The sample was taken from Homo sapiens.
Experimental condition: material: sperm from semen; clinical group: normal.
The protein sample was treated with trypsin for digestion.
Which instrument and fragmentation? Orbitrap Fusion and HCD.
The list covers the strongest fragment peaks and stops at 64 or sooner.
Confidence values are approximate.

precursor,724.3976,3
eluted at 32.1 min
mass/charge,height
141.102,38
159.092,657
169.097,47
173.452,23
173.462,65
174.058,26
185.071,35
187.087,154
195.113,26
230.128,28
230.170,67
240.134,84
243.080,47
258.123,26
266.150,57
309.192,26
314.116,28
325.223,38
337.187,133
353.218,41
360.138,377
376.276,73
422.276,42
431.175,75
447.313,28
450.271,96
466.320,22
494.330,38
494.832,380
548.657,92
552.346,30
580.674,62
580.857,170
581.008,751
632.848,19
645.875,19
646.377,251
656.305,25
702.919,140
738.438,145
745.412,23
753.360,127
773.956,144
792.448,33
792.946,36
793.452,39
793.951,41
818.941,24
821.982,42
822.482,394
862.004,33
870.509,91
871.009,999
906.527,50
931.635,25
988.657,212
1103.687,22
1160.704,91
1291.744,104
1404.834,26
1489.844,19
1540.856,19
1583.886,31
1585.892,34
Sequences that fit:
  [Acetyl]-MWAPPAAIMGDGPTK[TMT6plex]K[TMT6plex]	99%
Modified residues: acetylation on the N-terminus, a TMT 6/10/11-plex tag on K15 and a TMT 6/10/11-plex tag on K16
Calculated monoisotopic mass: 2170.1684 Da
Bond coverage: 13 of 15
Protein match: Actin-like protein 7A (ACTL7A, Q9Y615)
Residues: 1-16
Neutral mass: 2170.171 Da
Fragment annotation: 376.28 [y1], 931.64 [y4], 466.32 [y4(2+)], 988.66 [y5], 494.83 [y5(2+)], 1103.69 [y6], 552.35 [y6(2+)], 1160.70 [y7], 580.86 [y7(2+)], 1291.74 [y8], 646.38 [y8(2+)], 1404.83 [y9], 702.92 [y9(2+)], 738.44 [y10(2+)], 773.96 [y11(2+)], 822.48 [y12(2+)], 871.01 [y13(2+)], 581.01 [y13(3+)], 906.53 [y14(2+)], 174.06 [b1], 360.14 [b2], 431.18 [b3], 862.00 [y13-H2O(2+)], 141.10 [internal AP-CO], 169.10 [internal AP], 195.11 [internal PP], 230.13 [internal WA-CO], 240.13 [internal PAA], 258.12 [internal WA], 266.15 [internal APP], 337.19 [internal APPA], 353.22 [internal PAAI], 450.27 [internal PPAAI], 159.09 [immonium W], 230.17 [whole tag]